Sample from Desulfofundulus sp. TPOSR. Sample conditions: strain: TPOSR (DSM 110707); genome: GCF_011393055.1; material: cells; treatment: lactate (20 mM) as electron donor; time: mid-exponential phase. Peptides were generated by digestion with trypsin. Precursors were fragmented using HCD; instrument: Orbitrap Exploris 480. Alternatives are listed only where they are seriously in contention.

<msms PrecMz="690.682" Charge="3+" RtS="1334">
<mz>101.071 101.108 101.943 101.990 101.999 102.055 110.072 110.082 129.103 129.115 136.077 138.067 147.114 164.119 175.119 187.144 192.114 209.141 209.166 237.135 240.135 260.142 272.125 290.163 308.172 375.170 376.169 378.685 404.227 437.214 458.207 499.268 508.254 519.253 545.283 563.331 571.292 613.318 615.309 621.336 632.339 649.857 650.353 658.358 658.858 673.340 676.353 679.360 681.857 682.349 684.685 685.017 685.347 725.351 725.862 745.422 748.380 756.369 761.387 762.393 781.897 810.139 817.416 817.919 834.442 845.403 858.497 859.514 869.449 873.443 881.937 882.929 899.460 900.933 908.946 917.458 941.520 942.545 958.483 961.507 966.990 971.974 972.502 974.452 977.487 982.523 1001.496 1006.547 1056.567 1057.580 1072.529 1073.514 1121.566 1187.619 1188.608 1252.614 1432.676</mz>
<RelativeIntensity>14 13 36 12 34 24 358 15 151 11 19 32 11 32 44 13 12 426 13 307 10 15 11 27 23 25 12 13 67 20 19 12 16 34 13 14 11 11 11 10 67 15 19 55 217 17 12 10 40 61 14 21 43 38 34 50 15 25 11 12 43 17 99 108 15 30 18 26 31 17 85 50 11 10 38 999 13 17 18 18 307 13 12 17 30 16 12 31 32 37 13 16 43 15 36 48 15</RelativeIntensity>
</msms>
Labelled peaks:
ion	m/z
imm(Q)	101.071
imm(E)	102.055
imm(H)	110.072
imm(R)	129.115
imm(Y)	136.077
y(1)	175.119
a(2)	209.141
b(2)	237.135
internal AEA	272.125
b(3)-18	290.163
b(3)	308.172
b(4)	437.214
b(9)(2+)	499.268
b(5)	508.254
y(4)	545.283
b(11)(2+)	613.318
y(9)(2+)	615.309
b(6)	621.336
prec-18(3+)	684.685
prec-18(3+) M+1	685.017
prec-18(3+) M+2	685.347
y(11)(2+)	725.351
y(12)(2+)	781.897
y(13)(2+)	817.416
y(13)(2+) M+1	817.919
y(6)	845.403
y(14)(2+)	881.937
b(15)-17(2+)	882.929
y(15)-17(2+)	908.946
y(15)(2+)	917.458
y(16)-17(2+)	958.483
y(16)(2+)	966.990
y(7)	974.452
y(8)	1073.514
y(11)-17	1432.676
Match: HVAEALGYRVEWNQQNR 99%
PTMs: none
Chemical formula: C90H136N30O27
Theoretical neutral mass: 2069.0191 Da
Share of listed intensity explained: 65%
Bonds covered: 12 of 16
Order not shown by the fragments: G7-Y8, W12-N13, Q14-N16